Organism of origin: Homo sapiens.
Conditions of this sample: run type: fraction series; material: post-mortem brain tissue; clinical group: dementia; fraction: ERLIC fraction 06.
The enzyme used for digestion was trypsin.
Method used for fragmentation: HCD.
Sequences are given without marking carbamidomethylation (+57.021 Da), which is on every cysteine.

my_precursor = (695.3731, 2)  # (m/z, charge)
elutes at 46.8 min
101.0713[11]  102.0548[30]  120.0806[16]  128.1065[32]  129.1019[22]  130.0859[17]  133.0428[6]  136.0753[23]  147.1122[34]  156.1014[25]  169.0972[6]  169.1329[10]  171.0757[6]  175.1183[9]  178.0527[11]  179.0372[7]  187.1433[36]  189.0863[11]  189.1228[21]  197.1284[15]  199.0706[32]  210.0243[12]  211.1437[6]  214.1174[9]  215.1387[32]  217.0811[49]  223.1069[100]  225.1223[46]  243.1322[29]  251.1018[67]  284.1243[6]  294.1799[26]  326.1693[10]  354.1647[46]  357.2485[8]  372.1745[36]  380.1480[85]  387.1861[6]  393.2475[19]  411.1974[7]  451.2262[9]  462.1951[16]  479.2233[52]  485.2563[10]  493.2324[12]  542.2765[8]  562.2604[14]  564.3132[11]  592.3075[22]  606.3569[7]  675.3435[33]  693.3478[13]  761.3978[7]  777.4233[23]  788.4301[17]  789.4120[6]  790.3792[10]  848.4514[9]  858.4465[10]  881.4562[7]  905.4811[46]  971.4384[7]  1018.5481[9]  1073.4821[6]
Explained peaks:
102.0548,immonium E
120.0806,immonium F
128.1065,a1
129.1019,y1-H2O
130.0859,y1-NH3
147.1122,y1
156.1014,b1
214.1174,GGV internal
215.1387,a2
225.1223,b2-H2O
243.1322,b2
294.1799,y2
354.1647,b3-H2O
372.1745,b3
387.1861,SELG internal
393.2475,y3
485.2563,b4
542.2765,b5
606.3569,y6
777.4233,y8
848.4514,y9
905.4811,y10
Best hit: [Acetyl]-ISELGAGNGGVVFK, 0.99
Modified residues: acetylation on the N-terminus
Elemental formula: C62H100N16O20
Calculated monoisotopic mass: 1388.7300 Da
Share of listed intensity explained: 39%
Protein: Dual specificity mitogen-activated protein kinase kinase 1 (MAP2K1, Q02750)
Position in protein: 71-84